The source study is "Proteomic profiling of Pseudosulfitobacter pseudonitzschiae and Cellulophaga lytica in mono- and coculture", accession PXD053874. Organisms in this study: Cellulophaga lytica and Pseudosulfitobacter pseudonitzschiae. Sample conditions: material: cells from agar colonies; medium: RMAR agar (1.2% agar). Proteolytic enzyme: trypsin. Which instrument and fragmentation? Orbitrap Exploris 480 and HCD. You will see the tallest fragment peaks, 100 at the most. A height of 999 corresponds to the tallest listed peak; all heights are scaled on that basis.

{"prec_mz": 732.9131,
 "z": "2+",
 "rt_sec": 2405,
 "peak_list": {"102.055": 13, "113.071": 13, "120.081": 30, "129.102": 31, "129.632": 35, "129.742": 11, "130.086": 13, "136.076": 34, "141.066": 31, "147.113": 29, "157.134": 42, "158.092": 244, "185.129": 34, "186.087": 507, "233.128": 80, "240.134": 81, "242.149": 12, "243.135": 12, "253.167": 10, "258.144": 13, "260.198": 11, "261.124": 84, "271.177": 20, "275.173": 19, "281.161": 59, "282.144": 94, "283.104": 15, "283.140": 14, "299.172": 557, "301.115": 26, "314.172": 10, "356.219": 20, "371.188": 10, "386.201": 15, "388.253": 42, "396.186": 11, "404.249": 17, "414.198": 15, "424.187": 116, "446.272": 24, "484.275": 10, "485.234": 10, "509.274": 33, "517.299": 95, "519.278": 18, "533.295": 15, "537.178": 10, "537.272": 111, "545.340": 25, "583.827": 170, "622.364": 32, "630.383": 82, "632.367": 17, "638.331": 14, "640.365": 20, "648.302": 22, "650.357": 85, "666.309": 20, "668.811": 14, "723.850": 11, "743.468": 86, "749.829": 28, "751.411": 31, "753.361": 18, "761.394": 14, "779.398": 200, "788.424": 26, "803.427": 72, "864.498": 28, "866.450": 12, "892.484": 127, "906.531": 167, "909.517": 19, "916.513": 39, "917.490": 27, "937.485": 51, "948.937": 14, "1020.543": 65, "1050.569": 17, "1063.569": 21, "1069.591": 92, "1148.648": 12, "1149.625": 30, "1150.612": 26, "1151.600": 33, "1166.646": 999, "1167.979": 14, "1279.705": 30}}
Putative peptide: NAIPYYLLELQK [99%]
Formula: C70H109N15O19; Calculated monoisotopic mass: 1463.8024 Da; Bonds covered: 10 of 11; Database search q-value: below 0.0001; Species: Cellulophaga lytica; Observed mass: 1463.812 Da
Peak identities: y9 at 1166.646, b3 at 299.172, b2 at 186.087, a2 at 158.092, internal PYYLLE at 779.398, y9²⁺ at 583.827, y7 at 906.531, internal PYY at 424.187, internal IPYY at 537.272, y4 at 517.299, b3-NH3 at 282.144, y8 at 1069.591, y6 at 743.468, internal PYYLL at 650.357, internal PY at 261.124, y5 at 630.383, internal PY-CO at 233.128, b3-H2O at 281.161, y3 at 388.253, Imm-Y at 136.076, y1-H2O at 129.102, y9-NH3 at 1149.625, y1 at 147.113, y10²⁺ at 640.365, internal LLE at 356.219, a3 at 271.177, y2 at 275.173, internal YLLE at 519.278, y1-NH3 at 130.086, Imm-E at 102.055, y2-NH3 at 258.144, internal LQ at 242.149, internal LE at 243.135, internal LELQ at 484.275
Another precursor seems to contribute: ALESFLGNVEGSLK (2+, m/z 732.39): b2 at 185.129, y2 at 260.198, b3 at 314.172, y4 at 404.249, y5 at 533.295, y6 at 632.367, y8 at 803.427, y9 at 916.513, y11 at 1150.612